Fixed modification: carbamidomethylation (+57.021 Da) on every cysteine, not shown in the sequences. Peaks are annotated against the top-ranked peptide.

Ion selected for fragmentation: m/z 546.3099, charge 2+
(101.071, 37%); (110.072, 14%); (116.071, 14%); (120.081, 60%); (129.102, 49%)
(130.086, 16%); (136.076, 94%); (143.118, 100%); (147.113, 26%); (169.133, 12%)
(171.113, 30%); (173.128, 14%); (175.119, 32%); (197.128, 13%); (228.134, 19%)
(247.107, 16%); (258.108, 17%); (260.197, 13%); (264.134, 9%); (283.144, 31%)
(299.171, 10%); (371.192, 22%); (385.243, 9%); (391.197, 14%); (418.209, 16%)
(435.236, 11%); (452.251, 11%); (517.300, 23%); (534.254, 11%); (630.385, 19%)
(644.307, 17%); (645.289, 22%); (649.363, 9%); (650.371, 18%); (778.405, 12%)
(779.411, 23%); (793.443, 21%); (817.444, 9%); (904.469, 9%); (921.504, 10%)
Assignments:
m/z 147.113: y1 +K
m/z 260.197: y2 +I
m/z 517.300: y4 +NE[+14.0157]
m/z 630.385: y5 +L
m/z 793.443: y6 +Y
m/z 921.504: y7 +Q
m/z 171.113: b2 +AV
m/z 299.171: b3 +Q
m/z 129.102: y1-H2O
m/z 130.086: y1-NH3
m/z 385.243: y3-H2O
m/z 904.469: y7-NH3
m/z 452.251: y7-H2O 2+
m/z 143.118: a2
m/z 228.134: int. VQ
m/z 258.108: int. NE[+14.0157]
m/z 371.192: int. LNE[+14.0157]
m/z 391.197: int. VQY
m/z 534.254: int. YLNE[+14.0157]
m/z 101.071: imm Q
m/z 136.076: imm Y
Putative IDs:
#1 AVQYLNE[+14.0157]IK	good, 90%
Modifications: methylation on E7 | Molecular formula: C50H82N12O15 | Share of listed intensity explained: 61% | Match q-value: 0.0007 | Protein match: Elongation factor 2 (cot-3, Q96X45) | Location: 653-661 | Protein's organism: Neurospora crassa | Observed mass: 1090.605 Da | Stretches of unproven order: A1-V2, N6-E7

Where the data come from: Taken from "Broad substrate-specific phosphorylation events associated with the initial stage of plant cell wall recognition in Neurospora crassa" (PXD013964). The biological source of the sample is Neurospora crassa. Experimental condition: strain: FGSC 2489; genotype: wild type; medium: Vogel's salts, pre-grown on 2% sucrose; treatment: glucomannodextrins; dose: 2 mM; time: 2 minute. Digestion was done with trypsin. Measurements were performed with Q Exactive as the instrument.